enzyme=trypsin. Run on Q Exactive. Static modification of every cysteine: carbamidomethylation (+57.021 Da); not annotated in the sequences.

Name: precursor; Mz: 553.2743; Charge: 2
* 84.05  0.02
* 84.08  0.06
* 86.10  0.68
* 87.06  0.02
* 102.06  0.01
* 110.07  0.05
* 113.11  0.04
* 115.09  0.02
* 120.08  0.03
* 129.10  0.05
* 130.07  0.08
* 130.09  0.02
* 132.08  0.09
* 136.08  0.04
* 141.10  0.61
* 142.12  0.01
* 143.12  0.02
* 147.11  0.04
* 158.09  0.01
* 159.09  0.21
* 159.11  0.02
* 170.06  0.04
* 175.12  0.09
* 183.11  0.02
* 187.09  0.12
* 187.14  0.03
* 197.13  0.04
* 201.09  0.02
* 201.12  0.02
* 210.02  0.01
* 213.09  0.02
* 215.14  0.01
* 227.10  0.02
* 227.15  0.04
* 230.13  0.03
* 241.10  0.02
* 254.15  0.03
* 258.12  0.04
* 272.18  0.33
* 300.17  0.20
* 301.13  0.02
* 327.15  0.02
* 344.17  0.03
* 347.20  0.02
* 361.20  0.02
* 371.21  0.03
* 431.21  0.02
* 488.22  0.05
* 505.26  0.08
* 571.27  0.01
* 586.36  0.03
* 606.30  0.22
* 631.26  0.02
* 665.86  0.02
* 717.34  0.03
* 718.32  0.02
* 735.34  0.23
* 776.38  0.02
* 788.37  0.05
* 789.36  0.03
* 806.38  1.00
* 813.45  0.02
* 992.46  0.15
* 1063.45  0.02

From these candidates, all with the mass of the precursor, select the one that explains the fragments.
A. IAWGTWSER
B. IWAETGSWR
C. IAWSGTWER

The peptide is IWAETGSWR (B). b and y ions that find a matching peak: 4 for A, 9 for B and 4 for C.

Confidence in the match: almost certain, 99%
Fragment matches: 175.12 = y1, 361.20 = y2, 505.26 = y4, 606.30 = y5, 735.34 = y6, 806.38 = y7, 992.46 = y8, 300.17 = b2, 371.21 = b3, 158.09 = y1-NH3, 344.17 = y2-NH3, 431.21 = y3-NH3, 488.22 = y4-NH3, 717.34 = y6-H2O, 718.32 = y6-NH3, 788.37 = y7-H2O, 789.36 = y7-NH3, 272.18 = a2, 201.09 = int AE, 230.13 = int WA-CO, 258.12 = int WA, 84.05 = imm E-H2O, 86.10 = imm L/I, 102.06 = imm E, 159.09 = imm W